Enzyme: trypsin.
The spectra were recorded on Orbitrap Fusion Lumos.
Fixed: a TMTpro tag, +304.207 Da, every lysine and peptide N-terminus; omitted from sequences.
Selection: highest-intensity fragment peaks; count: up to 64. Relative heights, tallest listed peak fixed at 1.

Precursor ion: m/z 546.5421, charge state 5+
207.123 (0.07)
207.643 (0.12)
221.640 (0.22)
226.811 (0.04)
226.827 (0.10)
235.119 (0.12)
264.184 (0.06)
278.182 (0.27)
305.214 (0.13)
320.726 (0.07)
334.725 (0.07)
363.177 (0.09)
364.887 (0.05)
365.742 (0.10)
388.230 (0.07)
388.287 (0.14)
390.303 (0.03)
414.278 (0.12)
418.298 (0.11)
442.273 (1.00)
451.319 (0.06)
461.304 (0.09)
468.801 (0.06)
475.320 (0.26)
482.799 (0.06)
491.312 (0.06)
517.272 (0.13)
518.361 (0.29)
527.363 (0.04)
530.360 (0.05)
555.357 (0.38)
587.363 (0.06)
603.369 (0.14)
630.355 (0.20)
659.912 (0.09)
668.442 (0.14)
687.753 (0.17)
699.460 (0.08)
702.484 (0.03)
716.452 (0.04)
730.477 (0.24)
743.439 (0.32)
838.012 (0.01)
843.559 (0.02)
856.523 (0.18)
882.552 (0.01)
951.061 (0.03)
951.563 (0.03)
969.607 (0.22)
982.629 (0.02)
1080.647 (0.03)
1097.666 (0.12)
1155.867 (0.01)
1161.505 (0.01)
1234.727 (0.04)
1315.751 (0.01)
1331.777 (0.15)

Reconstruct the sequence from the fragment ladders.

Precursor m/z 546.5421 at 5+ works out to 2727.674 Da neutral mass.

y ions: C-terminus first, starting mass water plus a proton (19.018):
y? 388.230: +369.212 = a gap, left open
y? 517.272: +129.042 = E
y? 630.355: +113.083 = L/I
y? 743.439: +113.084 = L/I
y? 856.523: +113.084 = L/I
y? 969.607: +113.084 = L/I
y? 1097.666: +128.059 = Q
y? 1234.727: +137.061 = H
y? 1331.777: +97.050 = P
What remains between the final y ion and the whole peptide (MH+)? 1396.90 = a gap, left open

Stepping through the b ions from the N-terminus, beginning from a proton (1.007):
b1 442.273: +441.266 = H with the terminal +304.21
b2 555.357: +113.084 = L/I
b3 668.442: +113.085 = L/I

Given the precursor mass, the b ion at 668.442 and the y ion at 1331.777 break bonds that are 729.47 apart: a gap, left open

The steps fix HLL{729.47}PHQLLLLE{369.212}, where a mass stands for residues that they leave open. L stands for leucine or isoleucine, which have the same mass.

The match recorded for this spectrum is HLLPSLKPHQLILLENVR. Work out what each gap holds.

- PSLK[TMTpro]: calculated 729.471, observed 729.47
- NVR: calculated 369.212, observed 369.212
Whole peptide: calculated 2727.677 Da, measured 2727.674.

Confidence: 0.99
Peak labels:
442.273	b1
555.357	b2
743.439	y6
278.182	b2^2
730.477	internal-PSLK
969.607	y8
221.640	b1^2
630.355	y5
856.523	y7
687.753	y15^3
1331.777	y11
668.442	b3
517.272	y4
305.214	tag ion
235.119	internal-PH
1097.666	y9
414.278	a1
363.177	internal-PHQ
699.460	b7^2
334.725	b3^2
388.230	y3
207.123	internal-PH-28
587.363	b10^3
530.360	internal-KP
527.363	a2
1234.727	y10
1080.647	y9-17